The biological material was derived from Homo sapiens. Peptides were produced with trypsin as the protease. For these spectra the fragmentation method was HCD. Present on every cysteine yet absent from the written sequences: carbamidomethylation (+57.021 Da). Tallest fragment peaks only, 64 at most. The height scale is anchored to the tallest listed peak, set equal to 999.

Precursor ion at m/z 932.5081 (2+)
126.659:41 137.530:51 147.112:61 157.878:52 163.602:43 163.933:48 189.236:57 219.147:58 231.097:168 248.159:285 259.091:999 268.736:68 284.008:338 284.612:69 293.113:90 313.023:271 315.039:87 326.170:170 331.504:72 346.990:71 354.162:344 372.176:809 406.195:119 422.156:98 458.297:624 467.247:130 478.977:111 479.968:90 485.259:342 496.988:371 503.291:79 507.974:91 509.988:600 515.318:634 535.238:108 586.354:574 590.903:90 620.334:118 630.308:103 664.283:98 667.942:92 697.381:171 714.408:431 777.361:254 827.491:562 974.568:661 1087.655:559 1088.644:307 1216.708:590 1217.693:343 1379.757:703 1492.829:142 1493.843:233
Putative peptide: EEILYELFLQAGPLTK
Posterior probability: 0.99
Modified residues: none | Intensity explained: 70% | Source protein: Splicing regulator RBM11 (RBM11, P57052) | Residues: 23-38 | Measured neutral mass: 1863.002 Da
Assigned peaks: 259.091 b2 | 372.176 b3 | 1379.757 y12 | 974.568 y9 | 515.318 y5 | 458.297 y4 | 1216.708 y11 | 586.354 y6 | 827.491 y8 | 1087.655 y10 | 714.408 y7 | 354.162 b3-H2O | 485.259 b4 | 248.159 y2 | 777.361 b6 | 1493.843 y13 M+1 | 697.381 y7-NH3 | 231.097 a2 | 1492.829 y13 | 467.247 b4-H2O | 406.195 internal LYE | 630.308 b5-H2O | 293.113 internal YE | 147.112 y1